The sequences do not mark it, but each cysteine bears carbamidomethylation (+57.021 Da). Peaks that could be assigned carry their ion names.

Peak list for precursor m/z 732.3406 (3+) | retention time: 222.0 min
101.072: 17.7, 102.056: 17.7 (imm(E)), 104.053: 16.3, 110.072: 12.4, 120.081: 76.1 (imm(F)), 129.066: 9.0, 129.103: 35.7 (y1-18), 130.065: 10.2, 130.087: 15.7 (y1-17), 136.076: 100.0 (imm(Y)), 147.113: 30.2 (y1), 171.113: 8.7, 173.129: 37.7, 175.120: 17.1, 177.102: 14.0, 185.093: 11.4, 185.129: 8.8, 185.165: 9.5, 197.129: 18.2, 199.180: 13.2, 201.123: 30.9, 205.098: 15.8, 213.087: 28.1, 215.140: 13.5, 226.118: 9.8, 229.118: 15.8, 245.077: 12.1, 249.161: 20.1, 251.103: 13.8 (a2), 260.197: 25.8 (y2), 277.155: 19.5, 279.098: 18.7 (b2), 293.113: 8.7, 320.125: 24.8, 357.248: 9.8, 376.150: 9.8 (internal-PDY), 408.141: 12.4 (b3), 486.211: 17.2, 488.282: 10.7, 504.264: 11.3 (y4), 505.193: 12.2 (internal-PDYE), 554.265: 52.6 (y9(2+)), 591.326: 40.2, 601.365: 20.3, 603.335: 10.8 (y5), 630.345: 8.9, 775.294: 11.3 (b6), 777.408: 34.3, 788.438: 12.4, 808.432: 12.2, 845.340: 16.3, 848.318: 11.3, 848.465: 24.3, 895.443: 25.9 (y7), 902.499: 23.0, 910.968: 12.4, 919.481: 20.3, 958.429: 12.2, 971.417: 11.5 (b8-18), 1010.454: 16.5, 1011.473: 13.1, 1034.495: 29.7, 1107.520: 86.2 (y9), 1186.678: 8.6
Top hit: YDEYGFLTVPDYEVEDLK
Estimated confidence: high, 99%
Mods: none
Calculated monoisotopic mass: 2193.9994 Da
Precursor mass error: +0.3 ppm
Matched intensity: 43%
Bond coverage: 9 of 17
Source protein: TBC1 domain family member 2A (TBC1D2, Q9BYX2)
Position in protein: 560-577
Taxon: Homo sapiens
Measured neutral mass: 2194.000 Da
Stretches of unproven order: Y1-D2, Y4-F6, L7-V9, P10-D11, Y12-E13, E15-D16

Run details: Sample source (organism): Homo sapiens. The sample: material: cell line; strain: IGROV1CP. The protein sample was treated with trypsin for digestion. Spectra were acquired by HCD fragmentation.